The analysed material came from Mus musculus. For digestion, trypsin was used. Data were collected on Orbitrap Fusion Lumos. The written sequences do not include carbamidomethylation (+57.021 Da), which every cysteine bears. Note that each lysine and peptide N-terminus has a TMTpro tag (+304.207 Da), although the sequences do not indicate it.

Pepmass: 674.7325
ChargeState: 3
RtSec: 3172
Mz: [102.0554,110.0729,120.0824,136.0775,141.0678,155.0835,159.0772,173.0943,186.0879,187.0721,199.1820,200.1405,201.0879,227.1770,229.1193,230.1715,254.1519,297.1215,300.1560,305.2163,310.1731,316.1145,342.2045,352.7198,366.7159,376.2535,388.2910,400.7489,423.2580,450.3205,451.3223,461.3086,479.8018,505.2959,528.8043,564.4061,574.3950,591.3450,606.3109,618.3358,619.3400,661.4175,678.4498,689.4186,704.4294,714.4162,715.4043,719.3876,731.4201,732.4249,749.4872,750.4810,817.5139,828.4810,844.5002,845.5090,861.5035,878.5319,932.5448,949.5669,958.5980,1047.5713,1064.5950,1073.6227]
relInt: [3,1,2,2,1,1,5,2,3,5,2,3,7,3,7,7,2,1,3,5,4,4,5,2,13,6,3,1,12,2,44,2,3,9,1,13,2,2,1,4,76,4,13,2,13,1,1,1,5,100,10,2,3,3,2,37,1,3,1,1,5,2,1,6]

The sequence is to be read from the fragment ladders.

The neutral mass is 2021.176 Da for the 3+ precursor at m/z 674.7325.

y series (read from the C-terminus; start 19.018, water plus a proton):
y1 451.3223: +432.3045 = K(+304.21)
y2 564.4061: +113.0838 = L/I
y3 678.4498: +114.0437 = N
y4 749.4872: +71.0374 = A
y5 878.5319: +129.0447 = E
y6 949.5669: +71.0350 = A
y7 1064.5950: +115.0281 = D
The gap from the last y ion to the whole peptide (MH+) is 957.59, which corresponds to unidentified residues

In the b series, reading runs from the N-terminus and begins at a proton (1.007):
b1 376.2535: +375.2462 = A with the terminal +304.21
b2 505.2959: +129.0424 = E
b3 619.3400: +114.0441 = N
b4 732.4249: +113.0849 = L/I
b5 845.5090: +113.0841 = L/I
b6 958.5980: +113.0890 = L/I
b7 1073.6227: +115.0247 = D

The matched peptide reads AENLLLDAEANIK and has a calculated mass of 2021.165 Da. Note that the steps do not separate L from I.

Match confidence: confident
Peaks accounted for: E immonium at 102.06, internal DA-CO at 159.08, internal AE-CO at 173.09, internal AN at 186.09, internal DA at 187.07, internal LL-CO at 199.18, internal AE at 201.09, internal LL at 227.18, internal LD at 229.12, internal LDA at 300.16, whole tag at 305.22, internal DAE at 316.11, internal LLD at 342.20, b1 at 376.25, y1 at 451.32, b2 at 505.30, y2 at 564.41, a3 at 591.35, b3 at 619.34, y3-NH3 at 661.42, y3 at 678.45, a4 at 704.43, b4-H2O at 714.42, b4-NH3 at 715.40, b4 at 732.42, y4 at 749.49, a5 at 817.51, b5-NH3 at 828.48, b5 at 845.51, y5-NH3 at 861.50, y5 at 878.53, y6-NH3 at 932.54, y6 at 949.57, b6 at 958.60, y7-NH3 at 1047.57, y7 at 1064.60, b7 at 1073.62